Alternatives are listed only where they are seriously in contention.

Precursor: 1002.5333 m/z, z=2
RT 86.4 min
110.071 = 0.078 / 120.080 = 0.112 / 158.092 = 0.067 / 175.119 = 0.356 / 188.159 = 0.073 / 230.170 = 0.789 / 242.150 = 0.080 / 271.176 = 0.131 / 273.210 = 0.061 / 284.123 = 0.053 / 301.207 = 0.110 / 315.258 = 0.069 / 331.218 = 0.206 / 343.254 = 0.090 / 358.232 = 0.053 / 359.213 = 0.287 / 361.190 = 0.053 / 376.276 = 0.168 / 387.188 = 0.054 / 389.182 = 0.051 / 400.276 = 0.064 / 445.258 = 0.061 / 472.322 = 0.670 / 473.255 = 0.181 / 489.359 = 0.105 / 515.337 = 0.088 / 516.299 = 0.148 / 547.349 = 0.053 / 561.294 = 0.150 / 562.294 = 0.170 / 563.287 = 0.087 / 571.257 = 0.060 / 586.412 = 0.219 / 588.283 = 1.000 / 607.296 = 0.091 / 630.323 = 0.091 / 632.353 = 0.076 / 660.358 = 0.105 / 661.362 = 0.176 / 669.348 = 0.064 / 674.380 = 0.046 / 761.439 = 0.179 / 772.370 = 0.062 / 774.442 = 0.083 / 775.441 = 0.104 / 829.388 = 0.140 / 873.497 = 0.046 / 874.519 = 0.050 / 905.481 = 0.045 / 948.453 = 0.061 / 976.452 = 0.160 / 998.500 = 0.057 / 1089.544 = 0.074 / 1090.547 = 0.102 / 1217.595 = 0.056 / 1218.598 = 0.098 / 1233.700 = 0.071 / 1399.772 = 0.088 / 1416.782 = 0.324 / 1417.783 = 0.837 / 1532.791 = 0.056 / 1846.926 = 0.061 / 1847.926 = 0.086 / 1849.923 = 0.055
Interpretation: (tmt)-ENDPSGFLQISDALIR (secure)
Modifications: a TMT 6/10/11-plex tag on the N-terminus
Formula: C85[13C]4H143N22[15N]O29
Monoisotopic mass: 2003.0527 Da
Share of listed intensity explained: 55%
Bond coverage: 12 of 15
Precursor neutral mass: 2003.052 Da
Residues the ladder does not order: S11-D12, A13-I15
Annotated peaks: imm(F) (120.080) | y1-NH3 (158.092) | y1 (175.119) | tag ion (230.170) | int(LQ) (242.150) | y2-NH3 (271.176) | a1 (331.218) | b1 (359.213) | int(ISDA) (387.188) | int(PSGF) (389.182) | a2 (445.258) | y4 (472.322) | b2 (473.255) | b3-NH3 (571.257) | b3 (588.283) | int(PSGFLQ) (630.323) | y12 2+ (660.358) | y6 (674.380) | b5 (772.370) | b6 (829.388) | b7 (976.452) | b8 (1089.544) | b9 (1217.595) | y13-NH3 (1399.772) | y13 (1416.782)

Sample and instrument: Species listed for the study: Homo sapiens and Mus musculus. The proteins were cleaved with trypsin. How were the ions fragmented? By HCD.